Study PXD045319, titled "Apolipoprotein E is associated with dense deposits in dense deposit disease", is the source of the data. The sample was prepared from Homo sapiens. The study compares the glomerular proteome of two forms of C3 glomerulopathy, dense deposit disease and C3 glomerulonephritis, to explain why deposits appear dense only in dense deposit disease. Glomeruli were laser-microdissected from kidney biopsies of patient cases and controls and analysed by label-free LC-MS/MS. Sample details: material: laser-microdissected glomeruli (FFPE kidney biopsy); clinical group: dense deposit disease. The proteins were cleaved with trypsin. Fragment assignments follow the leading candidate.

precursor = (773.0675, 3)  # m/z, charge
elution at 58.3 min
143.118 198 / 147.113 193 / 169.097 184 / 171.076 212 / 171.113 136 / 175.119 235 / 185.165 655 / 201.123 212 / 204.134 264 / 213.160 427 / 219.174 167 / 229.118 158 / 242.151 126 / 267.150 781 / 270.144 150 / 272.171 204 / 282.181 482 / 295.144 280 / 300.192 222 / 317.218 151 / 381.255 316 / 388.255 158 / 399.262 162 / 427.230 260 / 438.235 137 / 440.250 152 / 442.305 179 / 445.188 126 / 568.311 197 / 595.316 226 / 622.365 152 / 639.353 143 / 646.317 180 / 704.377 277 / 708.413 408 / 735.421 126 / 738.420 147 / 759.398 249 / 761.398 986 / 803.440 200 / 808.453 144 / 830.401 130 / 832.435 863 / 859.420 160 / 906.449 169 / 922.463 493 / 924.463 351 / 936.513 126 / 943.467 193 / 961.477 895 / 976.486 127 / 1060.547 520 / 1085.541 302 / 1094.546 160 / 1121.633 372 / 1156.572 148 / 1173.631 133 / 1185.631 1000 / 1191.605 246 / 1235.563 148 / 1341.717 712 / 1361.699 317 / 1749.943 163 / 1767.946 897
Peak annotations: 147.113 y_1 +K; 204.134 y_2 +G; 317.218 y_3 +L; 388.255 y_4 +A; 704.377 y_7 +GMQ; 761.398 y_8 +G; 832.435 y_9 +A; 961.477 y_10 +E; 1060.547 y_11 +V; 1173.631 y_12 +I; 1341.717 y_14 +PA; 1767.946 y_18; 213.160 b_2 +VL; 300.192 b_3 +S; 399.262 b_4 +V; 976.486 b_9; 943.467 y_10-18; 1749.943 y_18-18; 282.181 b_3-18; 185.165 a_2; 143.118 int. LG-28; 169.097 int. PA; 171.113 int. LG; 201.123 int. LS; 229.118 int. VE; 242.151 int. ALG; 427.230 int. PSNK; 595.316 int. PSNKPA
Top hit: VLSVC[Trioxidation]PSNKPAIVEAGGMQALGK
Conf.: 75%